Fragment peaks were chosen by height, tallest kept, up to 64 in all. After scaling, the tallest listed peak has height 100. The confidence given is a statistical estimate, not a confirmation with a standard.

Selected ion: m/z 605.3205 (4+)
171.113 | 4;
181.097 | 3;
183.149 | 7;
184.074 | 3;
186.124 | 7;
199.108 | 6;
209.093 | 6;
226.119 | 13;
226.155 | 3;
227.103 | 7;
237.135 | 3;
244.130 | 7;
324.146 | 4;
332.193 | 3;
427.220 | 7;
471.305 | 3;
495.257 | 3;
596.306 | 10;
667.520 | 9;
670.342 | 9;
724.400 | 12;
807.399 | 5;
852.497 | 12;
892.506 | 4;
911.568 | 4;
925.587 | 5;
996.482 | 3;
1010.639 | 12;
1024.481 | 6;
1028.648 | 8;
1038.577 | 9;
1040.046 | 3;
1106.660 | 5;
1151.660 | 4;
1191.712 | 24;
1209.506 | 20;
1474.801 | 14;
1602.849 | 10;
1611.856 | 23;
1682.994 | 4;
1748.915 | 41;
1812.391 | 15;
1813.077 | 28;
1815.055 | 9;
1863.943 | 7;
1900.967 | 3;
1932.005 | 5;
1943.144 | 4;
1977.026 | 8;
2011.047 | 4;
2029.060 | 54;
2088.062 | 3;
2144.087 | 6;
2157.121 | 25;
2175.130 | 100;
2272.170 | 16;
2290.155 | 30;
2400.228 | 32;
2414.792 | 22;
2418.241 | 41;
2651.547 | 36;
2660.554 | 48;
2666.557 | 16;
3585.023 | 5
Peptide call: KDPTLDHHWHLWKKTYGKQ, almost certain
Chemical formula: C113H164N32O28
Explained intensity: 51%
Backbone bonds with an ion: 16 of 18
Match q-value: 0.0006
Protein match: Cathepsin S (CTSS, P25774)
Location: 20-38
Taxon: Homo sapiens
Measured neutral mass: 2417.253 Da
Order taken from the database: P3-T4, W9-H10
Explained peaks: 2175.13 [y17] | 2418.24 [precursor] | 1748.92 [y13] | 2290.16 [y18] | 2157.12 [y17-H2O] | 1611.86 [y12] | 2272.17 [b18] | 1474.80 [y11] | 226.12 [b2-H2O] | 724.40 [y6] | 852.50 [y7] | 596.31 [y5] | 1038.58 [y8] | 670.34 [b6] | 1977.03 [y15] | 244.13 [b2] | 1863.94 [y14] | 427.22 [internal DPTL] | 186.12 [internal GK] | 227.10 [b2-NH3] | 199.11 [internal PT] | 2144.09 [b17] | 807.40 [b7] | 1151.66 [y9] | 171.11 [internal PT-CO] | 324.15 [internal HW] | 181.10 [internal PT-H2O] | 495.26 [y4] | 332.19 [y3]

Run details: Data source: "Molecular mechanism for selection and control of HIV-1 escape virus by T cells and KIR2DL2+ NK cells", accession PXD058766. The study covers Homo sapiens and Human immunodeficiency virus 1. Experimental condition: strain: CD4.221-C*12:02; material: B lymphoblastoid cells; treatment: HIV-1 NL4-3 PolV472A infection; genotype: virus Pol V472A mutant; time: 3 days post infection; extract: HLA class I peptides (W6/32 immunoprecipitation); fraction: even fraction pool. The workflow contained no protease digestion step. MS/MS acquired on Q Exactive HF.